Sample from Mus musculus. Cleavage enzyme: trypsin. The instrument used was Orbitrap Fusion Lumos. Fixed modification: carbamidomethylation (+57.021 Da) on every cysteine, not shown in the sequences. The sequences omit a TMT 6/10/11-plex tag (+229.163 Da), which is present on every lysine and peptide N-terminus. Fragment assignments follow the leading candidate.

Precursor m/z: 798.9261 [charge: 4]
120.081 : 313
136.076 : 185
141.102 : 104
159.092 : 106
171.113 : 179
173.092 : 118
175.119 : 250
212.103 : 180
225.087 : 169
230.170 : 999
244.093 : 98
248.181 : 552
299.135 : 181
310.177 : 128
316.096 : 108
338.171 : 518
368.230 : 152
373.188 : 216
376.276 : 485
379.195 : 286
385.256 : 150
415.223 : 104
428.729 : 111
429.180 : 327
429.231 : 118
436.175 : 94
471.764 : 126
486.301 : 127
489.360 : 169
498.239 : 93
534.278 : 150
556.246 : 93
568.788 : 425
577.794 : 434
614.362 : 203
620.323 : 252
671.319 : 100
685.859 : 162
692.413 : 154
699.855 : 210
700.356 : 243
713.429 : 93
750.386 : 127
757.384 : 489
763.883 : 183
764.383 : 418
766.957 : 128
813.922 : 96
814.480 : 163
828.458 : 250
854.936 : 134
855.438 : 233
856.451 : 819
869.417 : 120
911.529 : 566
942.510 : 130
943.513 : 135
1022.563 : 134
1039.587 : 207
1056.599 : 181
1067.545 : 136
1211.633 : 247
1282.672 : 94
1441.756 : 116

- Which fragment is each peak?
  [(120.08, "Imm-F"), (173.09, "internal TA"), (175.12, "y1"), (212.10, "internal PN"), (230.17, "cleaved tag"), (244.09, "internal DQ"), (299.14, "internal PNS"), (368.23, "y3-NH3"), (373.19, "internal PFQ"), (379.20, "b5(2+)"), (385.26, "y3"), (428.73, "b6(2+)"), (429.23, "b6(2+) isotope"), (486.30, "y4"), (534.28, "b8(2+)"), (568.79, "b9-H2O(2+)"), (577.79, "b9(2+)"), (614.36, "y5"), (620.32, "b4"), (671.32, "internal PNSPFQ"), (699.86, "b11(2+)"), (700.36, "b11(2+) isotope"), (713.43, "y6"), (757.38, "b5"), (763.88, "b12(2+)"), (814.48, "y7"), (828.46, "a6"), (854.94, "b14-H2O(2+)"), (855.44, "b14-H2O(2+) isotope"), (856.45, "b6"), (911.53, "y8"), (1022.56, "y9-NH3"), (1039.59, "y9"), (1067.55, "b8"), (1211.63, "y11"), (1282.67, "y12")]

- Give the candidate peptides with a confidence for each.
  FGGEHVPNSPFQVTALAGDQPTVQTPLR, high

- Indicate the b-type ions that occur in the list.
  b4, b5, b6, b8, b9, b11 and b12.

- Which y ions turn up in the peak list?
  y1, y3, y4, y5, y6, y7, y8, y9, y11 and y12.